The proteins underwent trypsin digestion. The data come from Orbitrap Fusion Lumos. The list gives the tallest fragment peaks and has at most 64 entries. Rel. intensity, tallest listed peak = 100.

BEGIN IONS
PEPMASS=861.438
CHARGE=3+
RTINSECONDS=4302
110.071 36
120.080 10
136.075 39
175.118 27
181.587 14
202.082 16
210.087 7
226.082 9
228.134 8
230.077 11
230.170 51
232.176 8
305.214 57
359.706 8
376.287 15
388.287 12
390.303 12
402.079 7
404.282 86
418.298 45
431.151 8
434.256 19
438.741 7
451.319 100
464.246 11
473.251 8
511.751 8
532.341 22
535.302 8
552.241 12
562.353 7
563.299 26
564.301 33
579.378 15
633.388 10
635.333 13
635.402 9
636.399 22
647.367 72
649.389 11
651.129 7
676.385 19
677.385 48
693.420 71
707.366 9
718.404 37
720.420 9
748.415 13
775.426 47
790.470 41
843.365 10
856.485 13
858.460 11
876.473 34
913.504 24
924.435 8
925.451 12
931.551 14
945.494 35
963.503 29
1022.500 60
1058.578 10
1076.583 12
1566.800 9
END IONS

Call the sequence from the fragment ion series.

Converting the precursor at m/z 861.438 (3+) to neutral mass gives 2581.292 Da.

With water plus a proton (19.018) as the starting point, the y ladder from the C-terminus reads:
y1 451.319: +432.301 = K(+304.21)
y2 579.378: +128.059 = Q
y3 636.399: +57.021 = G
y4 693.420: +57.021 = G
y5 856.485: +163.065 = Y
y6 913.504: +57.019 = G
From the last y ion up to MH+: 1668.80 = a gap, left open

The b-ion series, read from the N-terminus, with a start of 1.007 (one proton):
b1 418.298: +417.291 = L/I with the terminal +304.21
b ion 532.341: +114.043 = perhaps N, or G + G
b ion 647.367: +115.026 = D
b ion 718.404: +71.037 = A
b ion 775.426: +57.022 = G
b ion 876.473: +101.047 = T
b ion 963.503: +87.030 = S
b ion 1076.583: +113.080 = L/I

Between the cleavages of b 1076.583 and y 913.504, by the precursor mass: 593.22 = a gap, left open

What the steps support is [+304.2071]-L<114.043>DAGTSL<593.22>GYGGQK[+304.2071]; they leave the rest open. L stands for leucine or isoleucine, which have the same mass.

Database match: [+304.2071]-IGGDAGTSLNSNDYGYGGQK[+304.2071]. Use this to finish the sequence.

GG accounts for the 114.043 gap (calc. 114.043).
NSNDY accounts for the 593.22 gap (calc. 593.208).
Its calculated mass is 2581.291 Da, and the precursor gives 2581.292.

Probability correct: 99%
Fragment ions:
136.075	immonium Y
202.082	int NS
228.134	int LN
230.077	int ND
305.214	tag ion
390.303	a1
418.298	b1
431.151	int NSND
451.319	y1
532.341	b3
562.353	y2-NH3
579.378	y2
636.399	y3
647.367	b4
693.420	y4
718.404	b5
775.426	b6
856.485	y5
858.460	b7-H2O
876.473	b7
913.504	y6
924.435	y15-NH3(2+)
945.494	b8-H2O
963.503	b8
1058.578	b9-H2O
1076.583	b9